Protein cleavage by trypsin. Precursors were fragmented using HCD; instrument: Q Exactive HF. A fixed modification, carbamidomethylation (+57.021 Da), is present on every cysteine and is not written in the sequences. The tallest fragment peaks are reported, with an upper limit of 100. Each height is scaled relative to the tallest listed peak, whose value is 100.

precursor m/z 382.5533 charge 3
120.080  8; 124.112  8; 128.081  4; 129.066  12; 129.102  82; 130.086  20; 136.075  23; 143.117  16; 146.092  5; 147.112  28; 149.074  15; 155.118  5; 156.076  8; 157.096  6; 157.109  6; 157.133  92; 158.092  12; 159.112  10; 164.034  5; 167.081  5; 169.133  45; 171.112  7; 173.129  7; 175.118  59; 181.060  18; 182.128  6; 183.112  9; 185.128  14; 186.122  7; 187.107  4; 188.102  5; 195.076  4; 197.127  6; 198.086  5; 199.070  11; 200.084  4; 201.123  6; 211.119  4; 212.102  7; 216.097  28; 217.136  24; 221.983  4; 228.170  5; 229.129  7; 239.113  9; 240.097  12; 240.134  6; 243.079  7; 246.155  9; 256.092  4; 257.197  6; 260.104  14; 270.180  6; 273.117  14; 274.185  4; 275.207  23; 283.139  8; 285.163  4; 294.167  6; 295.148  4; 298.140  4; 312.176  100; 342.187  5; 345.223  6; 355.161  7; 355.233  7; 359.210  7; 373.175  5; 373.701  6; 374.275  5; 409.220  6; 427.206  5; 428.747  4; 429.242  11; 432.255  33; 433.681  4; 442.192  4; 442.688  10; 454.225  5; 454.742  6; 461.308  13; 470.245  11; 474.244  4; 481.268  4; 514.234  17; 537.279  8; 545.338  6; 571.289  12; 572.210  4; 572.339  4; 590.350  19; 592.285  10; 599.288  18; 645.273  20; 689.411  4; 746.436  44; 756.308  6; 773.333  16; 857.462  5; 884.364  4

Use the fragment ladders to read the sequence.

The uncharged mass of the precursor at m/z 382.5533 (3+) is 1144.638 Da.

Reading the y ions from the C-terminus, with water plus a proton (19.018) as the start:
y1 147.112: +128.094 = K
y2 275.207: +128.095 = K
y3 374.275: +99.068 = V
y4 461.308: +87.033 = S
y5 590.350: +129.042 = E
y6 689.411: +99.061 = V
y7 746.436: +57.025 = G
From the last y ion to the intact peptide (MH+): 399.21 = a gap, not read here

That gives [399.21]GVESVKK; these steps do not settle the rest.

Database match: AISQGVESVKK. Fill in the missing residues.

AISQ accounts for the 399.21 gap (calc. 399.212).
Whole peptide: calculated 1144.645 Da, measured 1144.638.

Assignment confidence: 99%
Peak identities: {"129.102": "y1-H2O+", "130.086": "y1-NH3+", "147.112": "y1+", "157.133": "a2+", "185.128": "b2+", "257.197": "y2-H2O+", "273.117": "int SQG", "275.207": "y2+", "374.275": "y3+", "428.747": "y8-H2O++", "429.242": "y8-NH3++", "461.308": "y4+", "481.268": "y9++", "572.339": "y5-H2O+", "590.350": "y5+", "689.411": "y6+", "746.436": "y7+", "857.462": "y8-NH3+"}
Probable second peptide in the scan: IMQQMSDHR, charge 3, m/z 382.51; its peaks: y1+ 175.118, y2+ 312.176, y3+ 427.206, y4+ 514.234, y5+ 645.273, y6+ 773.333